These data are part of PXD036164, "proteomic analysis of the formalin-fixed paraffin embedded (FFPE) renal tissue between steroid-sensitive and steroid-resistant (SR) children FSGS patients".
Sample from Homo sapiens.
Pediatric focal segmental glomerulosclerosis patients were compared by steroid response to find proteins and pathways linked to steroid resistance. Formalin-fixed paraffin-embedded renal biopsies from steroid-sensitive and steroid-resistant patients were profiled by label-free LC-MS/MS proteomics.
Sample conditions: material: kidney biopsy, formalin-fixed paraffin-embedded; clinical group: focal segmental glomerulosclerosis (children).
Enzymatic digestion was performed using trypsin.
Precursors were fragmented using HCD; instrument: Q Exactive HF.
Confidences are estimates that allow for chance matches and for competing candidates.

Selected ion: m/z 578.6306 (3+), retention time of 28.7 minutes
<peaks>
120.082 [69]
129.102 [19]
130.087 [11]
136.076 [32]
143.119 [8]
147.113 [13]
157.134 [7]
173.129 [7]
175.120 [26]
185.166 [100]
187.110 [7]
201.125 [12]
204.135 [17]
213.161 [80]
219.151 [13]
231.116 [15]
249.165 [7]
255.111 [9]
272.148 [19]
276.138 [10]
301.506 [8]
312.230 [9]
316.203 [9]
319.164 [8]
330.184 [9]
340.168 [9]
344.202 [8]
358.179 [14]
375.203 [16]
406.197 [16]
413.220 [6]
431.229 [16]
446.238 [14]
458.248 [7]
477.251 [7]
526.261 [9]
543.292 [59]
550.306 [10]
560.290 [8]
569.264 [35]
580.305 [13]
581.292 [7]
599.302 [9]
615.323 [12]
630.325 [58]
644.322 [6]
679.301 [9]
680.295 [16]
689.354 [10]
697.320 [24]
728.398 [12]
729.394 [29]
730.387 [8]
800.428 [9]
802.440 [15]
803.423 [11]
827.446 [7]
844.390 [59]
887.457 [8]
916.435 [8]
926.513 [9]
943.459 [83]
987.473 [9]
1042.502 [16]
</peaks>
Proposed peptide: FNHSIFTSAVSPAAER (0.99)
Molecular formula: C77H116N22O24 | Error: +9.6 ppm | Cleavages seen: 9 of 15 | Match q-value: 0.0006 | Observed mass: 1732.870 Da | Peptide ends: one end was not made by the enzyme | Order not fixed by the main ion series: F1-I5, F6-T7, A14-E15
Assignments: 175.12 (y1) | 375.20 (y3) | 446.24 (y4) | 543.29 (y5) | 272.15 (y5²⁺) | 630.33 (y6) | 729.39 (y7) | 800.43 (y8) | 887.46 (y9) | 599.30 (b5) | 358.18 (y3-NH3) | 526.26 (y5-NH3) | 581.29 (b5-H2O) | 916.44 (b8-H2O) | 987.47 (b9-H2O) | 120.08 (Imm-F)